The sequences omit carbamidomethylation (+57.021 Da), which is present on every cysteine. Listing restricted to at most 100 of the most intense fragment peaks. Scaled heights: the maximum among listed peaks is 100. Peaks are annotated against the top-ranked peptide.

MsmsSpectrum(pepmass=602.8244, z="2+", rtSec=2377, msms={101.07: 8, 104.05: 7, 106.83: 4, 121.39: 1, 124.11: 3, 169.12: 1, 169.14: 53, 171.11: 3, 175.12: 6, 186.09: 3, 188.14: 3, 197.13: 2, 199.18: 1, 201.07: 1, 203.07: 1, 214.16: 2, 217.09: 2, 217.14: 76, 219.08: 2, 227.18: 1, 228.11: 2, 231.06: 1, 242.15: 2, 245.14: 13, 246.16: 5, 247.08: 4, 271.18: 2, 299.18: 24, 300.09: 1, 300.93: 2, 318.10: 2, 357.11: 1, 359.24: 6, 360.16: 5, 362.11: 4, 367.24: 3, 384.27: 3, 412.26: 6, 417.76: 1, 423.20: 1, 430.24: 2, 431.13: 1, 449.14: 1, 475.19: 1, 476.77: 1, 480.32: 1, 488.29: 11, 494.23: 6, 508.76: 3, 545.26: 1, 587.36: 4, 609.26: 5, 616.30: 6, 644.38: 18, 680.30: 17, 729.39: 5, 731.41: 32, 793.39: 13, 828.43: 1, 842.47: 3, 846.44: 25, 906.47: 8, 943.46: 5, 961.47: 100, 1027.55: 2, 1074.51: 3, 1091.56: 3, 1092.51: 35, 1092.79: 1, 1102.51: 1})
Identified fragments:
mz,ion
101.07,imm Q
104.05,imm M
171.11,b2
271.18,a3
299.18,b3
384.27,a4
412.26,b4
423.20,y3
430.24,y4-CH4SO
494.23,y4
508.76,y9-H2O 2+
545.26,y5-CH4SO
609.26,y5
616.30,y6-CH4SO
680.30,y6
729.39,y7-CH4SO
793.39,y7
842.47,y8-CH4SO
906.47,y8
1027.55,y10-CH4SO
1091.56,y10
Suggested sequence: IGQLIADAM[Oxidation]EK - 99%
Calculated mass: 1203.6169 Da
Precursor error: +14.4 ppm
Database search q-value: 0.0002
Precursor neutral mass: 1203.634 Da
Likely interfering peptide: IMDDSGVEIAR/2 at m/z 603.30, with y1 175.12, b2 245.14, y2 246.16, y3 359.24, b3 360.16, b4 475.19, y4 488.29, y5 587.36, y6 644.38, y7 731.41, y8 846.44, y9 961.47, y10 1092.51

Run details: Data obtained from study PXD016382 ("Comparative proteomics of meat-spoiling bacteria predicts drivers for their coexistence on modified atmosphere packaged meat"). Experimental condition: material: bacterial cells; medium: meat simulation medium; time: exponential growth phase. The sample was digested using trypsin. Which instrument and fragmentation? Q Exactive HF-X and HCD.